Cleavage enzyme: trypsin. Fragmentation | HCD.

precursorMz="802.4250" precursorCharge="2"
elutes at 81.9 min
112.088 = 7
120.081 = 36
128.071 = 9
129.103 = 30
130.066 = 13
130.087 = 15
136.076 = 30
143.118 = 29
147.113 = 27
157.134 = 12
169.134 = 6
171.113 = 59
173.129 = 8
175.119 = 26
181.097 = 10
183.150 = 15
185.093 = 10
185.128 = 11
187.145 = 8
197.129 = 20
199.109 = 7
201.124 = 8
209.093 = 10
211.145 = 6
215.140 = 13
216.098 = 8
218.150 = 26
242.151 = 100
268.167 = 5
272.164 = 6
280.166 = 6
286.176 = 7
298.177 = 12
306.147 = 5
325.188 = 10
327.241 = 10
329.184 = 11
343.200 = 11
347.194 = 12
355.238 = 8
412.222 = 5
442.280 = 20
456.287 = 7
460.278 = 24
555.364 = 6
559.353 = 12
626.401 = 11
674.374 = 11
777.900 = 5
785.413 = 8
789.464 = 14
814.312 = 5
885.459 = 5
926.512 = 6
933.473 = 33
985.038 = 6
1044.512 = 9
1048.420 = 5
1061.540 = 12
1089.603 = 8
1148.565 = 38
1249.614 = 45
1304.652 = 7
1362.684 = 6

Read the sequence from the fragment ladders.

Precursor (2+) at m/z 802.4250: neutral mass 1602.835 Da.

From a start of water plus a proton (19.018), the y ions read from the C-terminal end:
y1 147.113: +128.095 = K
y2 218.150: +71.037 = A
y3 347.194: +129.044 = E
y4 460.278: +113.084 = L/I
y6 674.374: +214.096 = a gap that could be D + V
y8 933.473: +259.099 = a gap that could be C(+57.02) + V, or M + Q
y9 1061.540: +128.067 = Q
y10 1148.565: +87.025 = S
y11 1249.614: +101.049 = T
From the final y ion to the full peptide (MH+): 354.23 = a stretch that the mass alone does not identify

b ladder, read from the N-terminal end, beginning with a proton (1.007):
b2 171.113: +170.106 = a gap that could be A + V, or G + L/I
b3 242.151: +71.038 = A
b4 355.238: +113.087 = L/I
b5 456.287: +101.049 = T

Reading, N- to C-terminus: [gap 170.106]ALTSQ[gap 259.099][gap 214.096]LEAK (unresolved stretches are given as masses). Leu and Ile weigh the same, so both are written L.

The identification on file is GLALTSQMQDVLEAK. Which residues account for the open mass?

The gap of 170.106 is GL, calculated 170.106.
The gap of 259.099 is MQ, calculated 259.099.
The gap of 214.096 is DV, calculated 214.095.
The whole peptide comes to 1602.829 Da, against 1602.835 measured.

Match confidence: 99%
What each peak is:
129.103	y(1)-H2O+
130.087	y(1)-NH3+
143.118	a(2)+
147.113	y(1)+
157.134	LA-CO internal
171.113	b(2)+
185.128	LA internal
187.145	LT-CO internal
197.129	LT-H2O internal
201.124	y(2)-NH3+
215.140	LT internal
216.098	SQ internal
218.150	y(2)+
242.151	b(3)+
268.167	ALT-H2O internal
286.176	ALT internal
327.241	a(4)+
329.184	y(3)-H2O+
347.194	y(3)+
355.238	b(4)+
456.287	b(5)+
460.278	y(4)+
674.374	y(6)+
785.413	y(7)-NH3+
933.473	y(8)+
1044.512	y(9)-NH3+
1061.540	y(9)+
1148.565	y(10)+
1249.614	y(11)+